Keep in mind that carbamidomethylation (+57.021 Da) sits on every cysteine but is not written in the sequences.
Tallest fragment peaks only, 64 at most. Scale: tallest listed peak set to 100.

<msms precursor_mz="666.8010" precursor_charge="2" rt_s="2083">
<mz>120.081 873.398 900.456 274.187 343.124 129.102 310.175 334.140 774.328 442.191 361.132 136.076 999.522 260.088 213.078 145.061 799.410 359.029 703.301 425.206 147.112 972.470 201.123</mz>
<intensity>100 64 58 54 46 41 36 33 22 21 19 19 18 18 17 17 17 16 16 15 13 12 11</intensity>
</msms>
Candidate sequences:
- SGDTVVAYDDYK: 0.99
Mass error: -0.5 ppm
Cleavages seen: 9 of 11
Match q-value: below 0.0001
Annotation:
147.112: y1
310.175: y2
425.206: y3
703.301: y5
774.328: y6
873.398: y7
972.470: y8
145.061: b2
260.088: b3
361.132: b4
129.102: y1-H2O
343.124: b4-H2O
442.191: b5-H2O
201.123: internal-TV
136.076: immonium Y

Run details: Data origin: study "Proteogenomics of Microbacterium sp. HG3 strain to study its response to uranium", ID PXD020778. Taxon: Microbacterium sp. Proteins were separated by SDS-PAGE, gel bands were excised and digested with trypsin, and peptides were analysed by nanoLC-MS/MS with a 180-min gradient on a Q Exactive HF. The sample: strain: HG3. The digesting enzyme was trypsin. Measured on Q Exactive HF.